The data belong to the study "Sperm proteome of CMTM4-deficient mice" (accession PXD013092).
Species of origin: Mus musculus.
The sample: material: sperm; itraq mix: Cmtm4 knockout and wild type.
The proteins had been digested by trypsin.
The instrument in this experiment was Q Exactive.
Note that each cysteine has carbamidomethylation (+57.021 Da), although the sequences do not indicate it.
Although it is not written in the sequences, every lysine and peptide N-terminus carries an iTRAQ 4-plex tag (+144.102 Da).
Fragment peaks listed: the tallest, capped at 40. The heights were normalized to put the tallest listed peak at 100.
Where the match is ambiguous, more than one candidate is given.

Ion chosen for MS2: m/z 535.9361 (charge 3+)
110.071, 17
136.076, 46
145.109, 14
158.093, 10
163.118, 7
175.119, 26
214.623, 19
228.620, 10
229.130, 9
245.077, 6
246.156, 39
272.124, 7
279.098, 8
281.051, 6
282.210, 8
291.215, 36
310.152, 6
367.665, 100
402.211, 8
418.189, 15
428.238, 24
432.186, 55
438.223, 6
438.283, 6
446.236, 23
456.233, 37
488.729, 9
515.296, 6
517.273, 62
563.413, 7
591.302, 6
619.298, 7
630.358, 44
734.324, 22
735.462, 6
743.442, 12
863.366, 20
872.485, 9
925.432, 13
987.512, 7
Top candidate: SSHYDELLAAEAR (confidence 99%)
Modifications: only the fixed ones | Monoisotopic mass: 1604.7916 Da | Precursor error: -3.2 ppm | Share of listed intensity explained: 82% | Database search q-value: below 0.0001 | Source protein: Staphylococcal nuclease domain-containing protein 1 (Snd1, Q78PY7) | Protein positions: 473-485 | Taxon: Mus musculus | Precursor neutral mass: 1604.786 Da
Peak assignments: b(5)^2+ at 367.665, y(5) at 517.273, b(6)^2+ at 432.186, imm. Y at 136.076, y(6) at 630.358, y(2) at 246.156, b(3) at 456.233, y(1) at 175.119, a(3) at 428.238, y(4) at 446.236, b(5) at 734.324, b(6) at 863.366, imm. H at 110.071, cleaved tag at 145.109, y(7) at 743.442, b(3)^2+ at 228.620, y(1)-NH3 at 158.093, b(7)^2+ at 488.729, y(8) at 872.485, y(2)-NH3 at 229.130, YD internal at 279.098, y(9) at 987.512, b(4) at 619.298, AAE internal at 272.124, b(3)-H2O at 438.223, a(4) at 591.302, DE internal at 245.077, b(4)^2+ at 310.152